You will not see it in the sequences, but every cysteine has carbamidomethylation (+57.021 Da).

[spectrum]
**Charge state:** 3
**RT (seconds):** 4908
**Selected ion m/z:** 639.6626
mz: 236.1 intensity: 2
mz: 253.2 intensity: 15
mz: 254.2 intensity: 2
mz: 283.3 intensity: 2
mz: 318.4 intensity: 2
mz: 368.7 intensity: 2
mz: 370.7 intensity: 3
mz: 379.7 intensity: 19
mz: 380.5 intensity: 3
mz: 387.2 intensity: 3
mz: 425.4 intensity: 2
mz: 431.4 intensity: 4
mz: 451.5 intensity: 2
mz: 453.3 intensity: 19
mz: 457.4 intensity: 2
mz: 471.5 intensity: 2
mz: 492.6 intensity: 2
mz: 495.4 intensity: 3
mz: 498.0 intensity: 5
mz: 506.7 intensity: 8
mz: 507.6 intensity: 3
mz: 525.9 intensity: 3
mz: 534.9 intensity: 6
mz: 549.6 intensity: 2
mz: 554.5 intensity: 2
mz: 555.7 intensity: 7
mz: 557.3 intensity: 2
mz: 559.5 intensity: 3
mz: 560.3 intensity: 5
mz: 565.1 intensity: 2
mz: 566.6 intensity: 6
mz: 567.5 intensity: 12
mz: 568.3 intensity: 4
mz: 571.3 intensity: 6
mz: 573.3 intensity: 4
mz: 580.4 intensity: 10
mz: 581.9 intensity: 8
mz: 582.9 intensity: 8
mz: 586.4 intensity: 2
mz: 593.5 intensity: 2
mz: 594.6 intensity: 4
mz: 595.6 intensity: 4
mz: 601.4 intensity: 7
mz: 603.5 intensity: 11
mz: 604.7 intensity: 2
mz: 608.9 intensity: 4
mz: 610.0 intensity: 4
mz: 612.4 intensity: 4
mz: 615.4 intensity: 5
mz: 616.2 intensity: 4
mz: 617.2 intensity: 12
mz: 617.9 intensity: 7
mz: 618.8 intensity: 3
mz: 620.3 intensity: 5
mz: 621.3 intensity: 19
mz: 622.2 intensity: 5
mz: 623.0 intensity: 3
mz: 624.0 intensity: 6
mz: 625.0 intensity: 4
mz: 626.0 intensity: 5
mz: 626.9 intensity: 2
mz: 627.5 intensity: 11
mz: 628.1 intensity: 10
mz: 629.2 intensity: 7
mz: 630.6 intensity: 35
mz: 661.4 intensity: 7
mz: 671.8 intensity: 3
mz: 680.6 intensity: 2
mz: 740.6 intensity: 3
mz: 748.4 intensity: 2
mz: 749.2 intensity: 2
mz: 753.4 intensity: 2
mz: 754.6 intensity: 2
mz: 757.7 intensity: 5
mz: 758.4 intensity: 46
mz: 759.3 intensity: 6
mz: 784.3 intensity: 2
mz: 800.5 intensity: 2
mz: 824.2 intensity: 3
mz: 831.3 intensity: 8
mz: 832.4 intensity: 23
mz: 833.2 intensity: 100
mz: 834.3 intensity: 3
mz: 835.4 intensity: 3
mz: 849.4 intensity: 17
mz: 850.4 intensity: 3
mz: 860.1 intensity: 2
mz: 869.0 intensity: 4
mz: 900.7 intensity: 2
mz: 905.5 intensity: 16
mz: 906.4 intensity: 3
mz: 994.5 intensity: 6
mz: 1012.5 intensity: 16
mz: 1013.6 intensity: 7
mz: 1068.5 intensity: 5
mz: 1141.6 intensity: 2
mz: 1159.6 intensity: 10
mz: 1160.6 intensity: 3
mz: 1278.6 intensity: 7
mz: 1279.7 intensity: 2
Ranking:
#1 DHPAFAPLYFPTELHR(+6) [99%]
PTMs: a heavy SILAC label on R16
Molecular formula: C85[13C]6H127N23O23
Precursor error: -0.9 ppm
Bond coverage: 8 of 15
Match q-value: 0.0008
Stretches of unproven order: D1-H2, P3-A6, P7-L8, E13-H15
Fragment matches: b2 at 253.2, y6²⁺ at 379.7, y7²⁺ at 453.3, b9²⁺ at 506.7, y8²⁺ at 534.9, y4 at 560.3, b10²⁺ at 580.4, b6-H2O at 621.3, b6-H2O+i at 622.2, y5 at 661.4, y6 at 758.4, y6+i at 759.3, y14²⁺ at 833.2, b8 at 849.4, b8+i at 850.4, b15²⁺ at 869.0, y7 at 905.5, y7+i at 906.4, b9 at 1012.5, b9+i at 1013.6, y8 at 1068.5, b10-H2O at 1141.6, b10 at 1159.6, b10+i at 1160.6, y10 at 1278.6, y10+i at 1279.7

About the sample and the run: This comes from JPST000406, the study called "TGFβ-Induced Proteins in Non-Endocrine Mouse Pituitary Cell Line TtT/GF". Organism: Mus musculus. The sample: strain: TtT/GF; material: cultured cells; silac mix: vehicle (light) and TGFβ (heavy); fraction: fraction 13. Protease: trypsin. The experiment used LTQ Orbitrap as its mass spectrometer. Fragments were measured at unit resolution, so match them within 0.5 m/z.